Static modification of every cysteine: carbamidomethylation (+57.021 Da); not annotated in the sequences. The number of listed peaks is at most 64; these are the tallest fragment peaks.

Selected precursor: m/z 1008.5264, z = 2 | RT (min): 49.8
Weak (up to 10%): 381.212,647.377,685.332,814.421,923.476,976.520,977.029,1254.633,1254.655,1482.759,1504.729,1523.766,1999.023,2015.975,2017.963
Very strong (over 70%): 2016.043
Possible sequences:
  AVSIYLN[+0.9840]PTKDAM[+15.9949]TIFSK | 0.80
  anything else | 0.20
Labelled peaks: 381.212 y(3) | 647.377 b(6) | 685.332 y(12)^2 | 814.421 y(14)-H2O^2 | 923.476 y(16)^2 | 976.520 precursor-CH4SO^2 | 977.029 precursor-CH4SO^2 isotope | 1254.633 y(11) | 1482.759 y(13) | 1504.729 b(14)-H2O | 2016.043 precursor

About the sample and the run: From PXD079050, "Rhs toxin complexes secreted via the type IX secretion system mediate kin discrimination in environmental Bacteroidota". Sample source (organism): Chryseobacterium nematophagum. Recorded for this sample: material: culture supernatant (secreted proteins); genotype: wild type; time: overnight culture; extract: TCA precipitation. Protein cleavage by trypsin. Measurements were performed with timsTOF HT as the instrument.